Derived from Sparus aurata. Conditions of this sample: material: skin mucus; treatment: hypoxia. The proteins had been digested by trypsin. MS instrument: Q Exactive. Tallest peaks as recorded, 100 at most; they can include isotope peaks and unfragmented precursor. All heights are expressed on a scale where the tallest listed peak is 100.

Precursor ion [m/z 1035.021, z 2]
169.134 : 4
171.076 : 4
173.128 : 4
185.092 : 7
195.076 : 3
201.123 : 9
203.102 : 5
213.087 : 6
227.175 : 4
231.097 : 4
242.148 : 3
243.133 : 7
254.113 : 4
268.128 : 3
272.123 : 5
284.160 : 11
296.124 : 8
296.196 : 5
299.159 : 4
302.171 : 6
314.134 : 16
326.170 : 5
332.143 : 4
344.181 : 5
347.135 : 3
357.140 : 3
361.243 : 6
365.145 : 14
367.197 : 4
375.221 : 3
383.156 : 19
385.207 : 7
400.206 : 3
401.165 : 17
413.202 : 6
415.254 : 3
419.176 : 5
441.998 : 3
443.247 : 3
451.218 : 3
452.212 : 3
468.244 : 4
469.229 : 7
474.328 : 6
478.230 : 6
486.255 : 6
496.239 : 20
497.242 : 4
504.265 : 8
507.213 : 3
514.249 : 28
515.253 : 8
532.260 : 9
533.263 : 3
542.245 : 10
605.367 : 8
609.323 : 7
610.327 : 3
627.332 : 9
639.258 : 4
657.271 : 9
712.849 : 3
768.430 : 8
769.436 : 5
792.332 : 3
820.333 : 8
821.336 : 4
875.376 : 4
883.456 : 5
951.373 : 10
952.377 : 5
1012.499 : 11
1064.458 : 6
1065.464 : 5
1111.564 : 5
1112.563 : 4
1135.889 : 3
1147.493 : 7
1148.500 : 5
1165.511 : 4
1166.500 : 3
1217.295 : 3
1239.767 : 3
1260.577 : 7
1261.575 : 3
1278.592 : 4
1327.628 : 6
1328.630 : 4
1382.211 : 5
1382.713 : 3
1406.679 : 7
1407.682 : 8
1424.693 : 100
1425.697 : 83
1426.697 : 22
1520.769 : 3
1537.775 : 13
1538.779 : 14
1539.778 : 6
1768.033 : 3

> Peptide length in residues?
It contains 18 residues.

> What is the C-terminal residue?
Lysine, K.

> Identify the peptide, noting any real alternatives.
ETTSLLPSEVEDYMLTLK (confidence 99%)

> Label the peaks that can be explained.
361.243	y3
474.328	y4
605.367	y5
768.430	y6
883.456	y7
1012.499	y8
1111.564	y9
1424.693	y12
712.849	y12^2
1537.775	y13
231.097	b2
332.143	b3
419.176	b4
532.260	b5
1406.679	y12-18
213.087	b2-18
314.134	b3-18
401.165	b4-18
514.249	b5-18
627.332	b6-18
203.102	a2
504.265	a5
173.128	internal SL-28
185.092	internal PS
201.123	internal SL
227.175	internal LL
284.160	internal TSL-18
302.171	internal TSL
413.202	internal PSEV
415.254	internal TSLL
542.245	internal PSEVE
657.271	internal PSEVED
515.253	b5-18 isotope
533.263	b5 isotope
769.436	y6 isotope
1112.563	y9 isotope
1407.682	y12-18 isotope
1425.697	y12 isotope
1426.697	y12 2nd isotope
1538.779	y13 isotope
1539.778	y13 2nd isotope

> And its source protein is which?
Desmoplakin b (LOC115591463, A0A671W225), residues 890 to 907.

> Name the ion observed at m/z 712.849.
Ion y12^2 is the peak at m/z 712.849: the last 12 residues (PSEVEDYMLTLK), charge 2+.